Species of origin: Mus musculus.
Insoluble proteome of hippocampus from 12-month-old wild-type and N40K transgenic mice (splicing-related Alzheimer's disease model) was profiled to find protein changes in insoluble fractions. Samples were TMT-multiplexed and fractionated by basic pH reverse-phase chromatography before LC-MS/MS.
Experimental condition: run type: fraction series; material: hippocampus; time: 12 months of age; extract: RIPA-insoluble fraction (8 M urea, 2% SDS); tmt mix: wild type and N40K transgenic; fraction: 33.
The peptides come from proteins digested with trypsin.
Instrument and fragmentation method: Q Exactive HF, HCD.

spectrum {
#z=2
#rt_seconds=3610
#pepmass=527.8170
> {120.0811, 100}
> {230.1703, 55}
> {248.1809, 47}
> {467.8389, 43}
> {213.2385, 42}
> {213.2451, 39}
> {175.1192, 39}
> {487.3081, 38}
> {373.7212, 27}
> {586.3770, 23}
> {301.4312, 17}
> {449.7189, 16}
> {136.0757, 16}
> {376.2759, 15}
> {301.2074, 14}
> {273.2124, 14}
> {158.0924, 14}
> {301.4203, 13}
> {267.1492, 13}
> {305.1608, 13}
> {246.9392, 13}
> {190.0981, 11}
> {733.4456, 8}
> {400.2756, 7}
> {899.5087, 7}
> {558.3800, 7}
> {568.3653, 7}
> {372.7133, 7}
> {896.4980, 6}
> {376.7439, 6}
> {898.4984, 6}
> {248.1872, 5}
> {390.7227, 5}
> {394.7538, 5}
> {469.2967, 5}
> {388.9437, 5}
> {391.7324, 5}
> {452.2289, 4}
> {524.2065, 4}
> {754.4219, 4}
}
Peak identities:
F immonium: 120.0811
y(1)-NH3: 158.0924
y(1): 175.1192
tag ion: 230.1703
a(1): 273.2124
b(1): 301.2074
y(2)-NH3: 305.1608
b(2): 400.2756
y(3)-NH3: 452.2289
b(3)-H2O: 469.2967
b(3): 487.3081
a(4): 558.3800
b(4)-H2O: 568.3653
b(4): 586.3770
b(5): 733.4456
y(6): 754.4219
Top hit: (tmt)-AVSVFFR
Probability correct: 99%
Molecular formula: C48[13C]4H80N11[15N]O11
Matched intensity: 49%
Bonds covered: 6 of 6
Source protein: Monocarboxylate transporter 3 (Slc16a8, O35308)
Organism: Mus musculus
Observed mass: 1053.619 Da